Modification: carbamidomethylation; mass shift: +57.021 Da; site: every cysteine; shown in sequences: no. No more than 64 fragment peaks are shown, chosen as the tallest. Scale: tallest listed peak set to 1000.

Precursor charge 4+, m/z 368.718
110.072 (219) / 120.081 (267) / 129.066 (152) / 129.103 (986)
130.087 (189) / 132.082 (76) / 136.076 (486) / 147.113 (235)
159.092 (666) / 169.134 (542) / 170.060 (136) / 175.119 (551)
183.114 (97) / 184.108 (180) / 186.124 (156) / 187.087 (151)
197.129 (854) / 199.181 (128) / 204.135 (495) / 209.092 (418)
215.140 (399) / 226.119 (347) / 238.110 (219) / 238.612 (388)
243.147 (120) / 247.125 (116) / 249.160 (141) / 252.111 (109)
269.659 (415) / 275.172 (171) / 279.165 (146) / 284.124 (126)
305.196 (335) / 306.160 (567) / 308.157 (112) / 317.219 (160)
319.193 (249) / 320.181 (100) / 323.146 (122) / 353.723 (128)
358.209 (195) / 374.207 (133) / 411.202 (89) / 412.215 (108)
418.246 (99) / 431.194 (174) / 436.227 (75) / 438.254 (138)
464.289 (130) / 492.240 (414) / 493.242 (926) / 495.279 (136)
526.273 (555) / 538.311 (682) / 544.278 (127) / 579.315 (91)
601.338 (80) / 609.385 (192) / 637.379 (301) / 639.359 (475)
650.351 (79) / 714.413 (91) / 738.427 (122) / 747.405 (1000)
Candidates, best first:
  PARVNVPVIGGHAGK (0.99)
Modifications: none
Theoretical neutral mass: 1470.8419 Da
Bonds covered: 8 of 14
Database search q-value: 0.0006
Annotation: 129.103 is y1-H2O, 538.311 is b5, 526.273 is y6, 204.135 is y2, 639.359 is y7, 269.659 is b5++, 637.379 is b6, 319.193 is b6++, 147.113 is y1, 110.072 is immonium H, 609.385 is a6, 130.087 is y1-NH3, 275.172 is y3, 186.124 is y2-H2O, 279.165 is y9+++, 323.146 is int. GGHA, 738.427 is y8, 252.111 is int. GGH, 320.181 is y7++, 418.246 is y9++

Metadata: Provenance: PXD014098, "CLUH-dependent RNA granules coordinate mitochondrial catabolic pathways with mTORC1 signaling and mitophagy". organism=Mus musculus. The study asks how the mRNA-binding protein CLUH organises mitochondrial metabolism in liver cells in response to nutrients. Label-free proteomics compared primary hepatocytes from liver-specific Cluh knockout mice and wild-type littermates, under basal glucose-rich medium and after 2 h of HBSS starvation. Recorded for this sample: material: primary hepatocytes; genotype: liver-specific Cluh knockout. Protease for the digest: trypsin. Mass spectrometer: Q Exactive. Fragmentation method: HCD.